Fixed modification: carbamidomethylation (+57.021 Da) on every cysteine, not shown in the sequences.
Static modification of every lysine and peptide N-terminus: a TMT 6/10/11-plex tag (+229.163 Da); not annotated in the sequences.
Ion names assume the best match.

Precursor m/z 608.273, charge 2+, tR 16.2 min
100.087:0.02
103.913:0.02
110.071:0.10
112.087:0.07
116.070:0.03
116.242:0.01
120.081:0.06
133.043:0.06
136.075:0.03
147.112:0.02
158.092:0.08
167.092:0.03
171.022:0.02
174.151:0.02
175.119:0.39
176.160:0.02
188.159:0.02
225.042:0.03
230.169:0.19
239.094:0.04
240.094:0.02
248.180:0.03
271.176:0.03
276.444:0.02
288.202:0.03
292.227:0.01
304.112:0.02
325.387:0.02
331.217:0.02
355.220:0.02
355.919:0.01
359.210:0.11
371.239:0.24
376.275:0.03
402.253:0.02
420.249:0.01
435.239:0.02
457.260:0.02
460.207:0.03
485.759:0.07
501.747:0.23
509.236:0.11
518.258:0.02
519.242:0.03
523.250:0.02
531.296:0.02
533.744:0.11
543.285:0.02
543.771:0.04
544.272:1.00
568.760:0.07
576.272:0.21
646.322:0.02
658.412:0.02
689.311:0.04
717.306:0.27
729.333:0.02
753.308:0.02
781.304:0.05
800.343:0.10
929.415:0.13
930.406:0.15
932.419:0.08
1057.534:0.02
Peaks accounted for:
175.119,y(1) +R
288.202,y(2) +L
435.239,y(3) +M(+15.99)
359.210,b(1) +E
519.242,b(2) +C
781.304,b(4) +M(+15.99)D
158.092,y(1)-NH3
271.176,y(2)-NH3
371.239,y(3)-CH4SO
717.306,b(4)-CH4SO
331.217,a(1)
753.308,a(4)
576.272,parent-CH4SO²⁺
112.087,imm(R-NH3)
133.043,imm(C(cam))
230.169,tag ion
Likeliest peptide: ECM(+15.99)DM(+15.99)LR
Probability correct: 99%
Alternatives: none
PTMs: oxidation on M3 and oxidation on M5; Monoisotopic mass: 1214.5297 Da; Source protein: Glutaminase kidney isoform, mitochondrial (GLS, O94925); Protein positions: 177-183; Observed mass: 1214.531 Da

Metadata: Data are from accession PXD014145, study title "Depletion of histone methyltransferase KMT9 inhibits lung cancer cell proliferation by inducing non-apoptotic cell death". The biological source of the sample is Homo sapiens. Conditions of this sample: strain: A549; material: cells; time: 3 days after transfection; medium: DMEM with 10% fetal calf serum; mixed conditions: siControl and siKMT9alpha knock-down, 4 replicates each. Enzyme used for proteolysis: trypsin. For these measurements the instrument was Q Exactive and fragmentation was done by HCD.